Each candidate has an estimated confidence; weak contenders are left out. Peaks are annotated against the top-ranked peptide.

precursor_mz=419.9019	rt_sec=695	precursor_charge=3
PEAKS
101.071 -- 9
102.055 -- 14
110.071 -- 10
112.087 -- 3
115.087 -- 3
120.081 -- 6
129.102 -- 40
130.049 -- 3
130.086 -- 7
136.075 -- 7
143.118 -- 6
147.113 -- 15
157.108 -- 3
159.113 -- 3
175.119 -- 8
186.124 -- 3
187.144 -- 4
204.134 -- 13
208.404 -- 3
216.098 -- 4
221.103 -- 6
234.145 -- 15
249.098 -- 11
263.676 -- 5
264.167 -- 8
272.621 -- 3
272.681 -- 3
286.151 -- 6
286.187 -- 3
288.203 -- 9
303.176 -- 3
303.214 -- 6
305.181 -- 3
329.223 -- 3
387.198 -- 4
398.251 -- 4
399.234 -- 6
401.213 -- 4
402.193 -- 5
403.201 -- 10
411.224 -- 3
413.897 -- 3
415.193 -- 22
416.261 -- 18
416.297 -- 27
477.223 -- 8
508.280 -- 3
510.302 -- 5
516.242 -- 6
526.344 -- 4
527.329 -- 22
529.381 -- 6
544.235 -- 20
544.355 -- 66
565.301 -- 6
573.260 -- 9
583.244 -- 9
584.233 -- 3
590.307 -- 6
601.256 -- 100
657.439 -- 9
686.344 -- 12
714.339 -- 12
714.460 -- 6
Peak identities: 147.113 is y1 +K; 303.214 is y2 +R; 416.297 is y3 +L; 544.355 is y4 +Q; 272.681 is y4^2+; 657.439 is y5 +I; 329.223 is y5^2+; 714.460 is y6 +G; 286.151 is b2 +RE; 415.193 is b3 +E; 544.235 is b4 +E; 272.621 is b4^2+; 601.256 is b5 +G; 714.339 is b6 +I; 129.102 is y1-H2O; 130.086 is y1-NH3; 286.187 is y2-NH3; 526.344 is y4-H2O; 527.329 is y4-NH3; 264.167 is y4-NH3^2+; 583.244 is b5-H2O; 584.233 is b5-NH3; 387.198 is a3; 516.242 is a4; 573.260 is a5; 686.344 is a6; 413.897 is p-H2O^3+; 398.251 is int QLR; 101.071 is imm Q; 102.055 is imm E; 112.087 is imm R-NH3
Top candidate: REEEGIQLRK (confidence 85%); or REEEGLQLRK (confidence 10%)
I/L variants: identical fragment masses.
Mods: none
Chemical formula: C52H92N18O18
Monoisotopic mass: 1256.6837 Da
Precursor neutral mass: 1256.684 Da
Order not shown by the fragments: R1-E2

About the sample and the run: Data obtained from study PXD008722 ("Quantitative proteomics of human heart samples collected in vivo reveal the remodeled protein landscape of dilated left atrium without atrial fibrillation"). The sample was prepared from Homo sapiens. Experimental condition: material: right atrium biopsy; clinical group: mitral valve regurgitation; fraction: 12. The proteins were cleaved with trypsin. The mass spectrometer used was Q Exactive, with HCD as the fragmentation method.